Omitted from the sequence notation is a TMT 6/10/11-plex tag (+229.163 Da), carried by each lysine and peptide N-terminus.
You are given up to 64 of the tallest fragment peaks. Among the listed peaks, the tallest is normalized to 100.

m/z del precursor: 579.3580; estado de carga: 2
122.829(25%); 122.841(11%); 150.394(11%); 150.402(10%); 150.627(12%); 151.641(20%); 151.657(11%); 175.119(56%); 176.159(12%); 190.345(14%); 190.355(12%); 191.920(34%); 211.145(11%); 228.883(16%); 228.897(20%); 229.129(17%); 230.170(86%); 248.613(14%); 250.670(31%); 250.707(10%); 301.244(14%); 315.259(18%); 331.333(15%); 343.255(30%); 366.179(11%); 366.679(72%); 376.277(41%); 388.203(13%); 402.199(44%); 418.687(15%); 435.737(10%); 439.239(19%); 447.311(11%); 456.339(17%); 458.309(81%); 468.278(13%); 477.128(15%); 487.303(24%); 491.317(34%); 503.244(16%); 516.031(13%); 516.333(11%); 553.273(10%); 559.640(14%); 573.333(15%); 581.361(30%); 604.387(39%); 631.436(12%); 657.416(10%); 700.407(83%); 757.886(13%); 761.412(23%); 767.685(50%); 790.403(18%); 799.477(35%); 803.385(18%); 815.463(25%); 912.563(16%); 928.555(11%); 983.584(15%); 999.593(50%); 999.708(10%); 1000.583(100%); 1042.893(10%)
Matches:
1. IIEDVLAR 99%
Elemental formula: C49[13C]4H93N12[15N]O15 | Calculated monoisotopic mass: 1156.7019 Da | Precursor error: -0.4 ppm | Intensity explained: 30% | Cleavages seen: 7 of 7 | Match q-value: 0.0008 | Precursor neutral mass: 1156.701 Da | Residues whose order the peaks leave open: none
Fragment assignments: y_1 (175.119) | y_2-NH3 (229.129) | intact tag (230.170) | a_1 (315.259) | b_1 (343.255) | b_2 (456.339) | y_4 (458.309) | y_5 (573.333) | b_4 (700.407) | b_5 (799.477) | y_7 (815.463) | b_6 (912.563)

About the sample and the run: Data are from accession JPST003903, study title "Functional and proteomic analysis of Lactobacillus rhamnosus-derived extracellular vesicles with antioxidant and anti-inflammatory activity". Material from Lacticaseibacillus rhamnosus was analysed. Sample details: strain: BS-Pro-8 (KCTC 15876BP); material: bacterial vesicles (extracellular vesicles and cell-derived vesicles, pooled); method: TMT 6-plex, nano-LC C18, Orbitrap Exploris 480; tmt channels: extracellular vesicles and cell-derived vesicles. The proteins had been digested by trypsin. Fragmentation = HCD.